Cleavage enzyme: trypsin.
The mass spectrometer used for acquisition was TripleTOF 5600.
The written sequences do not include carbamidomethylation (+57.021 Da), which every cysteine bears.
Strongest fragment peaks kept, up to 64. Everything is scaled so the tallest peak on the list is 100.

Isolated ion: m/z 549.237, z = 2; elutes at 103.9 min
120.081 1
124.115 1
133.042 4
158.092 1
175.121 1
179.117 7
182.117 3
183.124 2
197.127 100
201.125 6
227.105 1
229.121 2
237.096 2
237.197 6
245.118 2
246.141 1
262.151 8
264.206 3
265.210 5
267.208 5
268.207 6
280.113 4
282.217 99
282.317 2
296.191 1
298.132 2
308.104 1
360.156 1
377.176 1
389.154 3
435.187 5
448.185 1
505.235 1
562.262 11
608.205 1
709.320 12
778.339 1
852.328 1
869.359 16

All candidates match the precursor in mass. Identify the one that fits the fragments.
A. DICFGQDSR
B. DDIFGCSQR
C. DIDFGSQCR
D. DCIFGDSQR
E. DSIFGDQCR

Option A. Matched b and y ions stand at 10 for A, 1 for B, 4 for C, 5 for D and 1 for E.

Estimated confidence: very strong
Fragment assignments:
120.081 imm F
158.092 y(1)-NH3
175.121 y(1)
201.125 a(2)
229.121 b(2)
262.151 y(2)
360.156 y(3)-NH3
377.176 y(3)
389.154 b(3)
435.187 y(7)^2+
448.185 int. FGQD
505.235 y(4)
562.262 y(5)
709.320 y(6)
852.328 y(7)-NH3
869.359 y(7)